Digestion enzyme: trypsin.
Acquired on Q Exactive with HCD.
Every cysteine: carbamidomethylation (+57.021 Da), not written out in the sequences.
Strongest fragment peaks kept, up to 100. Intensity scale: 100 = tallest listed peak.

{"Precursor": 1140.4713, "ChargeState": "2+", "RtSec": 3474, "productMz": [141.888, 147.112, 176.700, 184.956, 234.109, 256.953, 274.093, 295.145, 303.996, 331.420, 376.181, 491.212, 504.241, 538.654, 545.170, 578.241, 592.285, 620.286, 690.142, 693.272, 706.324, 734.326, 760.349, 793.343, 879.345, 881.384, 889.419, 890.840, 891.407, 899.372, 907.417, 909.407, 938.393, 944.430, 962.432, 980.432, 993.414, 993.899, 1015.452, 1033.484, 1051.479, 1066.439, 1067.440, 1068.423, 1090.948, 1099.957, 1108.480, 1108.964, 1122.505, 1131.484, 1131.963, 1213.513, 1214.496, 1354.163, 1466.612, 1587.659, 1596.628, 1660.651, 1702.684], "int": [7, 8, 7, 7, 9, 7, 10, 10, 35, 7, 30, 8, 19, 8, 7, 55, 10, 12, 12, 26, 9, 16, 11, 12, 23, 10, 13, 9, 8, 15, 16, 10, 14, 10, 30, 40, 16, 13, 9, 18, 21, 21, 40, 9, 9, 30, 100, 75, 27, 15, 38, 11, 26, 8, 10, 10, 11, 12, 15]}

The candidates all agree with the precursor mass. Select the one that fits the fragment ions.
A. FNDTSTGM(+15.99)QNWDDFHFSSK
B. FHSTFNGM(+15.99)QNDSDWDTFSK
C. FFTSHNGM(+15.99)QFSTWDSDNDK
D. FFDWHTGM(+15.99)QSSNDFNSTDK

The answer is C.

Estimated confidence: 99%
Fragment matches:
147.112: y_1
295.145: b_2
376.181: y_3
491.212: y_4
578.241: y_5
592.285: a_5
620.286: b_5
693.272: y_6
734.326: b_6
879.345: y_7
890.840: y_15-NH3++
899.372: y_15++
938.393: b_8
993.414: y_17++
1066.439: b_9
1067.440: y_9
1131.484: p-H2O++
1131.963: p-NH3++
1213.513: b_10
1214.496: y_10
1587.659: b_13
1660.651: y_14
1702.684: b_14